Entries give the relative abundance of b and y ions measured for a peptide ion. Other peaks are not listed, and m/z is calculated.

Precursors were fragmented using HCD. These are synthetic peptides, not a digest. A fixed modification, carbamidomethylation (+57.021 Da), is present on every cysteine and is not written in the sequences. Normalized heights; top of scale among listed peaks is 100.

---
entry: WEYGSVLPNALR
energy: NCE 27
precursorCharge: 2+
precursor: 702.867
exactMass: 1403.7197
moz: [175.12,288.20,316.13,359.24,473.28,479.19,536.21,545.31,570.34,623.25,683.42,722.31,782.49,835.40,869.52,926.54,1089.61,1218.65]
height: [4,2,72,1,2,9,4,5,79,3,48,4,25,4,19,55,100,12]
label: ["y1","y2","b2","y3","y4","b3","b4","y10++","y5","b5","y6","b6","y7","b7","y8","y9","y10","y11"]

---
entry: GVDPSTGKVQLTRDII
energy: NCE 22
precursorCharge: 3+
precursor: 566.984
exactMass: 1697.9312
moz: [132.10,157.10,272.12,369.18,571.85,592.32,617.36,622.37,665.89,714.41,730.45,771.93,784.43,858.50]
height: [3,20,25,1,7,1,2,9,15,100,3,62,3,1]
label: ["y1","b2","b3","b4","y10++","b12++","y5","y11++","y12++","y13++","y6","y14++","b15++","y7"]

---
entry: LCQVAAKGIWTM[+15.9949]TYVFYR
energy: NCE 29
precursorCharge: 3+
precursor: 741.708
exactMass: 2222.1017
moz: [175.12,274.12,338.18,402.18,485.25,501.25,572.29,584.32,643.32,698.34,747.38,790.90,826.42,828.44,848.43,861.94,911.47,941.52,975.50,995.47,1055.52,1096.51,1282.59,1395.68,1452.70]
height: [30,100,17,38,46,19,8,41,9,22,49,26,20,22,64,80,56,24,82,32,17,24,45,14,29]
label: ["y1","b2","y2","b3","y3","b4","b5","y4","b6","y10++","y5","y12++","y13++","b8","y6","y14++","y15++","b9","y16++","y7","y17++","y8","y9","y10","y11"]

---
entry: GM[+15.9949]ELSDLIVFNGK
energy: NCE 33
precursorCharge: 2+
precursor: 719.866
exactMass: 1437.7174
moz: [147.11,204.13,205.06,318.18,334.11,447.19,465.25,534.22,564.31,649.25,677.40,691.36,762.33,790.48,875.42,905.51,992.54,1105.63,1234.67]
height: [15,29,80,46,100,14,98,2,88,3,36,3,7,22,3,25,77,30,33]
label: ["y1","y2","b2","y3","b3","b4","y4","b5","y5","b6","y6","y12++","b7","y7","b8","y8","y9","y10","y11"]

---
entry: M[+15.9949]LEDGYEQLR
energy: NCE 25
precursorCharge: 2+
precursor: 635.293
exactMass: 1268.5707
moz: [175.12,261.13,288.20,390.17,416.26,505.20,505.23,545.30,561.77,562.22,708.37,725.28,765.39,854.32,880.42,982.38,1009.46,1095.47,1122.54]
height: [10,67,10,40,15,15,1,26,1,4,13,4,42,2,75,2,100,2,11]
label: ["y1","b2","y2","b3","y3","b4","y8++","y4","y9++","b5","y5","b6","y6","b7","y7","b8","y8","b9","y9"]

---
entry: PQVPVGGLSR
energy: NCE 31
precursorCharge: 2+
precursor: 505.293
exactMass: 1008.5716
moz: [175.12,226.12,325.19,343.20,392.74,489.28,588.35,685.40,784.47,912.53]
height: [2,67,23,5,1,4,3,100,27,5]
label: ["y1","b2","b3","y7++","y8++","y5","y6","y7","y8","y9"]

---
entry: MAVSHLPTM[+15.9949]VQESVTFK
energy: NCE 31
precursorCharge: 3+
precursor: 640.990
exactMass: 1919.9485
moz: [147.11,203.08,294.18,302.15,395.23,492.74,494.30,526.24,542.27,542.77,581.33,606.30,639.33,641.82,710.37,736.38,810.41,837.43,838.43,859.94,895.46,937.50,984.46,1083.53,1084.53,1282.63]
height: [53,86,34,11,55,25,10,24,10,5,65,5,91,47,100,5,29,29,90,33,35,63,32,9,16,55]
label: ["y1","b2","y2","b3","y3","b9++","y4","b5","b10++","y9++","y5","b11++","b6","y11++","y6","b7","y14++","b8","y7","y15++","y16++","y8","b9","b10","y9","y11"]

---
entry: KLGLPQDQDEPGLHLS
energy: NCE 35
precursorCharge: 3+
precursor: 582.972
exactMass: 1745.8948
moz: [106.05,110.07,219.13,242.19,255.18,299.21,312.18,319.21,356.19,376.72,412.29,469.28,498.26,509.34,526.30,623.35,637.40,668.31,752.43,867.42,880.49,995.52,1110.51,1124.56]
height: [4,27,5,7,2,4,41,3,40,4,82,4,2,9,15,100,18,6,22,13,3,13,4,4]
label: ["y1","imm(H)","y2","b2","b5++","b3","y6++","b6++","y3","b7++","b4","y4","b9++","b5","y5","y6","b6","y12++","b7","y8","b8","b9","y10","b10"]

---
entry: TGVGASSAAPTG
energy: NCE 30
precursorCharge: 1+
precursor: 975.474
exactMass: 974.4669
moz: [159.08,177.09,258.14,274.14,315.17,345.18,386.20,416.21,473.24,503.25,560.27,590.28,631.30,702.34]
height: [3,4,6,100,14,29,26,4,13,6,8,5,36,55]
label: ["b2","y2","b3","y3","b4","y4","b5","y5","b6","y6","b7","y7","b8","b9"]

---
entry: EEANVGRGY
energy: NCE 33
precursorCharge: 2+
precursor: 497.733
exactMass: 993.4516
moz: [182.08,239.10,259.09,330.13,395.20,444.17,452.23,551.29,665.34,736.37,865.42]
height: [4,5,16,2,6,2,100,38,32,44,3]
label: ["y1","y2","b2","b3","y3","b4","y4","y5","y6","y7","y8"]

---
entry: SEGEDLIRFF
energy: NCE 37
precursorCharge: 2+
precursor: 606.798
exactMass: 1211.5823
moz: [166.09,217.08,274.10,313.15,403.15,469.26,470.25,518.17,582.34,695.42,810.45,900.44,939.49,996.51,1125.56]
height: [9,54,19,10,2,44,7,3,44,52,57,5,13,100,2]
label: ["y1","b2","b3","y2","b4","y3","y7++","b5","y4","y5","y6","b8","y7","y8","y9"]

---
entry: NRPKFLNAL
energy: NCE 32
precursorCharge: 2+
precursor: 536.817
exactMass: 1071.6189
moz: [132.10,203.14,271.15,317.18,322.19,378.73,435.75,471.27,496.30,643.37,756.45,802.48,870.49]
height: [100,43,80,20,7,40,37,53,40,63,100,20,47]
label: ["y1","y2","b2","y3","b5++","b6++","b7++","b8++","b4","b5","b6","y7","b7"]

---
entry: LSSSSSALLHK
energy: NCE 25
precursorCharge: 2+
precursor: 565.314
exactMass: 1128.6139
moz: [147.11,201.12,284.17,397.26,465.26,508.77,581.38,668.41,755.44,842.47,929.51,983.52,1016.54]
height: [9,55,18,9,91,73,9,27,36,36,100,9,45]
label: ["y1","b2","y2","y3","y9++","y10++","y5","y6","y7","y8","y9","b10","y10"]